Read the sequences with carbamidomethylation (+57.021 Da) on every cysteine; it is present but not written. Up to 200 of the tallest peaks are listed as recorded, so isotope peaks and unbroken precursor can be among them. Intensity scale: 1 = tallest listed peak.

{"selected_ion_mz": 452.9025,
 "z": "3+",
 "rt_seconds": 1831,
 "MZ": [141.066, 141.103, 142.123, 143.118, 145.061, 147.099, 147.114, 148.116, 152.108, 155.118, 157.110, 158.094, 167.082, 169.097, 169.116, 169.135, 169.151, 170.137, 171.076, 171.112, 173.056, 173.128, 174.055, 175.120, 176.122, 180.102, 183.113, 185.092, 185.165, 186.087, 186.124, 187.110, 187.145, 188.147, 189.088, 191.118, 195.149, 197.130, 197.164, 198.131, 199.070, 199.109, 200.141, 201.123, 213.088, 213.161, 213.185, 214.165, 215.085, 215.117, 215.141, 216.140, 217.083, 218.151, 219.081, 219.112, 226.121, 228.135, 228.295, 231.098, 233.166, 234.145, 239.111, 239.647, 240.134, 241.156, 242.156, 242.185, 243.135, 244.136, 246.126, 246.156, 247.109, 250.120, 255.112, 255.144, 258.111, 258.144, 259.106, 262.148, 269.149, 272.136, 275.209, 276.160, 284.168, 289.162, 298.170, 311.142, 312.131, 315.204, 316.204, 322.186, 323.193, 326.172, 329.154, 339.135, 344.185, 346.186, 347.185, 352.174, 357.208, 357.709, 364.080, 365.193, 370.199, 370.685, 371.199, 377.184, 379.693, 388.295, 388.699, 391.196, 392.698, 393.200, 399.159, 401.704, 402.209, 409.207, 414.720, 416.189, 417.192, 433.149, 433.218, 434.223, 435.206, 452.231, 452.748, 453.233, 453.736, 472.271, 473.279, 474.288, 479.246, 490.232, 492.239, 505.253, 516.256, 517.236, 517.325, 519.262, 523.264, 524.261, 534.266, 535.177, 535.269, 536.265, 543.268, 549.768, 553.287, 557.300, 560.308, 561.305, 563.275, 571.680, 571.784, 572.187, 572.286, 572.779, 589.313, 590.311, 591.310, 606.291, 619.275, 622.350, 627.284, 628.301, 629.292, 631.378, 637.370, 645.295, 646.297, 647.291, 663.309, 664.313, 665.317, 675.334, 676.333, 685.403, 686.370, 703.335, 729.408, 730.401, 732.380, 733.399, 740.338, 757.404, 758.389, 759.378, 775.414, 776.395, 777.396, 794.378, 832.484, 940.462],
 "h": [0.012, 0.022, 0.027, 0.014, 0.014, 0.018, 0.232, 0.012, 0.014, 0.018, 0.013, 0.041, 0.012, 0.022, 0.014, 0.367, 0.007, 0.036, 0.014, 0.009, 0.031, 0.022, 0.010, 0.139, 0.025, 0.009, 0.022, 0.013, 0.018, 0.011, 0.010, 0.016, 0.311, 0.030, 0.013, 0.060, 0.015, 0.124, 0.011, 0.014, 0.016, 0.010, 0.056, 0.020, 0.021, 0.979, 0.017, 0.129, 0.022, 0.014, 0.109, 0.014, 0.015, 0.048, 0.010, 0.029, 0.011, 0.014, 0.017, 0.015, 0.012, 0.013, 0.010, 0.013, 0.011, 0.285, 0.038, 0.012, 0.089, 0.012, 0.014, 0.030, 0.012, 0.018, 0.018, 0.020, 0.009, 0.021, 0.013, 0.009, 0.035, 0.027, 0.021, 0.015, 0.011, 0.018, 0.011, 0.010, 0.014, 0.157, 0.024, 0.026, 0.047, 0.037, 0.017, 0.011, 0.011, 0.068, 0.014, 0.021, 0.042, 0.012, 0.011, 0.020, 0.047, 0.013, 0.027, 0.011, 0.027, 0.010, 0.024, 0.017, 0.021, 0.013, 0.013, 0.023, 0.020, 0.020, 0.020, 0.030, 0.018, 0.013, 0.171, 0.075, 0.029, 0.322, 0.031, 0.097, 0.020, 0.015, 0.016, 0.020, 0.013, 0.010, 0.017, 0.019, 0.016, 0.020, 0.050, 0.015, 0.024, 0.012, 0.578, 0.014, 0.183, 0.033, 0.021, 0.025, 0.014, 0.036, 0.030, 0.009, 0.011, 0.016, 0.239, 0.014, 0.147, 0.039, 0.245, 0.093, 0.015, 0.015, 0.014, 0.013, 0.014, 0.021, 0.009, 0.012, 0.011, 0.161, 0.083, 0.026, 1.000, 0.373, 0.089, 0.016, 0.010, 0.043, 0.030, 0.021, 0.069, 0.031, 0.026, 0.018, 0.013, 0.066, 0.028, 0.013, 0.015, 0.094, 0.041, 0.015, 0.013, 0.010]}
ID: TIGQEDRPSTPR, 0.99
PTMs: none
Elemental formula: C55H93N19O21
Theoretical neutral mass: 1355.6793 Da
Share of listed intensity explained: 19%
Bonds covered: 6 of 11
Order taken from the database: T1-I2, G3-Q4, R7-T10
Assigned peaks: y1-H2O at 157.110 | y1-NH3 at 158.094 | y1 at 175.120 | y1 M+1 at 176.122 | a2 at 187.145 | a2 M+1 at 188.147 | b2-H2O at 197.130 | b2-H2O M+1 at 198.131 | b2 at 215.141 | y2-NH3 at 255.144 | y6 2+ at 357.208 | y6 2+ M+1 at 357.709 | y7 2+ at 414.720 | y8 2+ at 479.246 | b10-H2O 2+ at 534.266 | b10 2+ at 543.268 | y10-NH3 2+ at 563.275 | y10 2+ at 571.784 | y10 2+ M+1 at 572.286 | y8-NH3 at 940.462

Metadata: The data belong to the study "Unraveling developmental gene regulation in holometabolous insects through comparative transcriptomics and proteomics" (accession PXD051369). The sample originates from Bombyx mori. The digest was prepared with trypsin. The measurements used Orbitrap Exploris 480 as the mass spectrometer and HCD for fragmentation.